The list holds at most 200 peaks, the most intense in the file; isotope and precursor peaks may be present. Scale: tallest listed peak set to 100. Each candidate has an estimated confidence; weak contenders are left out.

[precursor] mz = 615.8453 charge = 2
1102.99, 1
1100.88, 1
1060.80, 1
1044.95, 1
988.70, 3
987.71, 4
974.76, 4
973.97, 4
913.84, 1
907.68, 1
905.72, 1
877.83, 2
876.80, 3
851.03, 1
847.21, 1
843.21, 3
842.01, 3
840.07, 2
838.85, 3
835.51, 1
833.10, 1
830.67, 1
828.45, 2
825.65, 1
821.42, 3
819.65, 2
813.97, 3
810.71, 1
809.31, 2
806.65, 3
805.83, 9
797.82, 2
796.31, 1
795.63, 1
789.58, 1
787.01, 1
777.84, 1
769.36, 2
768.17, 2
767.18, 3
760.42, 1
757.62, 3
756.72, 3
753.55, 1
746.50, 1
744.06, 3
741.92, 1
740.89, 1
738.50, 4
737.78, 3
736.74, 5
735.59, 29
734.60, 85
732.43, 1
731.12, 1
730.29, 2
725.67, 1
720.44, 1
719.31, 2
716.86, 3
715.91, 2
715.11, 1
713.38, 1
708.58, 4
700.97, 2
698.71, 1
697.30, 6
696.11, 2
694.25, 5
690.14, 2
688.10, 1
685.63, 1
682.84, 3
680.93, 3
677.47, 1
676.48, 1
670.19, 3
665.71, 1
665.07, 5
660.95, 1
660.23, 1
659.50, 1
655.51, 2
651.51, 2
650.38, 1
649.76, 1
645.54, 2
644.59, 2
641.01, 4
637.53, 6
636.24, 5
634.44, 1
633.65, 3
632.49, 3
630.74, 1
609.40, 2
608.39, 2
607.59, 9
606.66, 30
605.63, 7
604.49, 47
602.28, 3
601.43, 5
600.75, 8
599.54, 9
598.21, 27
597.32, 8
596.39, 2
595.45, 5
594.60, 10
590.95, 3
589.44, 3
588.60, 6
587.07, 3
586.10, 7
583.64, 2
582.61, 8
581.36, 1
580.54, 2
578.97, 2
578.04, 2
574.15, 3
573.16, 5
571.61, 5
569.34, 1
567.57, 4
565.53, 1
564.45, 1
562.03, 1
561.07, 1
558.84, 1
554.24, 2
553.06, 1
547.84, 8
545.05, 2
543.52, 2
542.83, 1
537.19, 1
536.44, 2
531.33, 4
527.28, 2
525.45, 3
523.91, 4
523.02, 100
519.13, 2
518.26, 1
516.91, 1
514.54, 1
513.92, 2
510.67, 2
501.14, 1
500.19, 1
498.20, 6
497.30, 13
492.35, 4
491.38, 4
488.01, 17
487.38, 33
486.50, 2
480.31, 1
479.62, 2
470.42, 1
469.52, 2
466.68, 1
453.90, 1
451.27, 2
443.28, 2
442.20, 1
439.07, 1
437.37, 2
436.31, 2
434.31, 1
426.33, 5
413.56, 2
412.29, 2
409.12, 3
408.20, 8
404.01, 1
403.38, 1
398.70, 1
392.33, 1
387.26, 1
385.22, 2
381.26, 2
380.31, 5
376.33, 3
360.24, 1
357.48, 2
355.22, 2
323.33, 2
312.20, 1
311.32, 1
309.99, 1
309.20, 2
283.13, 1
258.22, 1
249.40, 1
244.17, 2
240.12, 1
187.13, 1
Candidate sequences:
1. ADAPAAPPKPAPK (confidence 0.99)
Modified residues: none | Elemental formula: C56H91N15O16 | Calculated monoisotopic mass: 1229.6768 Da | Error: -0.6 ppm | Bonds covered: 7 of 12 | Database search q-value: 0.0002 | Neutral mass: 1229.676 Da
Ions assigned:
408.20  b5-H2O
412.29  y4
426.33  b5
487.38  y10^2+
497.30  b6
523.02  y11^2+
594.60  b7
595.45  b7 isotope
637.53  y6
734.60  y7
735.59  y7 isotope
805.83  y8
806.65  y8 isotope
987.71  b11
988.70  b11 isotope

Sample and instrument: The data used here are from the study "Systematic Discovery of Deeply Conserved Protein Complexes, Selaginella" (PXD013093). Sample: Selaginella moellendorffii. Sample conditions: run type: fraction series; material: green tissue; extract: native protein extract, size exclusion chromatography; fraction: SEC fraction 04. Protease used: trypsin. Instrument for these spectra: Orbitrap Fusion Lumos. Fragment m/z values are accurate only to about 0.5.